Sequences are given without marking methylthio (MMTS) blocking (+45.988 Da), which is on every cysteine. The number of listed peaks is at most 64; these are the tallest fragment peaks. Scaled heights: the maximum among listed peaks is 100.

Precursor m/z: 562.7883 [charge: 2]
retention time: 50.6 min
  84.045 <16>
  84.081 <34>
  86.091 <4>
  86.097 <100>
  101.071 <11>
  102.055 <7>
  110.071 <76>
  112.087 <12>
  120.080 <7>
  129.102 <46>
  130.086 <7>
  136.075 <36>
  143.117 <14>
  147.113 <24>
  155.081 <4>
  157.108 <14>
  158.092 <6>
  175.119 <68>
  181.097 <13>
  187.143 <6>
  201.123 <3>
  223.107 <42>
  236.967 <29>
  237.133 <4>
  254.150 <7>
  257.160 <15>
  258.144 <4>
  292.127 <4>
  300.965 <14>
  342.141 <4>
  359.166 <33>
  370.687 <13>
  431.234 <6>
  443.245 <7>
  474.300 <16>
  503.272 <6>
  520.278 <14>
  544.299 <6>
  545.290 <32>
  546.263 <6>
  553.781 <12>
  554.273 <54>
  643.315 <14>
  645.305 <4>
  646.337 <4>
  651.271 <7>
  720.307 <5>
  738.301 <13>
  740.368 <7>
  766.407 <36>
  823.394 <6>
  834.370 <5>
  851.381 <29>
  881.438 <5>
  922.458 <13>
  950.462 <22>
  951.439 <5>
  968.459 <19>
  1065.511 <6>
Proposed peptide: RSDYESIVR [0.99]
Mods: none
Mass error: -0.1 ppm
Matched intensity: 54%
Bond coverage: 7 of 8
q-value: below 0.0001
Species: Saccharomyces cerevisiae
Measured neutral mass: 1123.562 Da
Ions assigned:
  84.045 <16> imm. E-H2O
  84.081 <34> n/a
  86.091 <4> n/a
  86.097 <100> imm. L/I
  101.071 <11> n/a
  102.055 <7> imm. E
  110.071 <76> n/a
  112.087 <12> imm. R-NH3
  120.080 <7> n/a
  129.102 <46> n/a
  130.086 <7> n/a
  136.075 <36> imm. Y
  143.117 <14> n/a
  147.113 <24> n/a
  155.081 <4> n/a
  157.108 <14> y1-H2O
  158.092 <6> y1-NH3
  175.119 <68> y1
  181.097 <13> n/a
  187.143 <6> n/a
  201.123 <3> SI internal
  223.107 <42> n/a
  236.967 <29> n/a
  237.133 <4> n/a
  254.150 <7> n/a
  257.160 <15> y2-NH3
  258.144 <4> n/a
  292.127 <4> n/a
  300.965 <14> n/a
  342.141 <4> b3-NH3
  359.166 <33> b3
  370.687 <13> n/a
  431.234 <6> n/a
  443.245 <7> n/a
  474.300 <16> y4
  503.272 <6> n/a
  520.278 <14> n/a
  544.299 <6> n/a
  545.290 <32> n/a
  546.263 <6> n/a
  553.781 <12> precursor-H2O²⁺
  554.273 <54> precursor-NH3²⁺
  643.315 <14> n/a
  645.305 <4> n/a
  646.337 <4> n/a
  651.271 <7> b5
  720.307 <5> n/a
  738.301 <13> b6
  740.368 <7> n/a
  766.407 <36> y6
  823.394 <6> a7
  834.370 <5> b7-NH3
  851.381 <29> b7
  881.438 <5> y7
  922.458 <13> a8
  950.462 <22> b8
  951.439 <5> y8-NH3
  968.459 <19> y8
  1065.511 <6> n/a

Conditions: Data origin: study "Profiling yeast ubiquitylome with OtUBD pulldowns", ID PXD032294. Species sampled: Saccharomyces cerevisiae. The digesting enzyme was trypsin. Instrument = Q Exactive.